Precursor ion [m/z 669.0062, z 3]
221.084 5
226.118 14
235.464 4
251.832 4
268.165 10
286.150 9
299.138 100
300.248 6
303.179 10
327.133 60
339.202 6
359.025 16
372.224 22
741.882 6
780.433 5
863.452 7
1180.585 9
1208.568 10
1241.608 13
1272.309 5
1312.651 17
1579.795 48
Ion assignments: 226.118 (internal PQ); 268.165 (internal PGI); 299.138 (a2); 327.133 (b2); 339.202 (internal LPQ); 372.224 (y3); 741.882 (y13^2); 863.452 (y7); 1241.608 (y10); 1312.651 (y11); 1579.795 (y14)
Proposed sequence: YYVPGIASYQLENLPQK plus a sodium ion in place of a proton (+21.982 Da), site not determined 0.40

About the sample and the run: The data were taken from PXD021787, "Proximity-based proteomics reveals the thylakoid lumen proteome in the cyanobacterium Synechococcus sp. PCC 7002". Species listed for the study: Synechococcus sp. and Picosynechococcus sp. PCC 7002. Sample details: strain: PCC 7002; material: cells; medium: A+ medium, 37 °C, continuous light; treatment: biotin-phenol 2.5 mM 30 min then H2O2 10 mM 1 min (APEX2 labelling); extract: streptavidin enrichment of biotinylated proteins, on-bead trypsin digest. Protease for the digest: trypsin. Recorded on Q Exactive HF-X. Where isotope peaks gave a fragment's charge, it was converted to its singly charged m/z.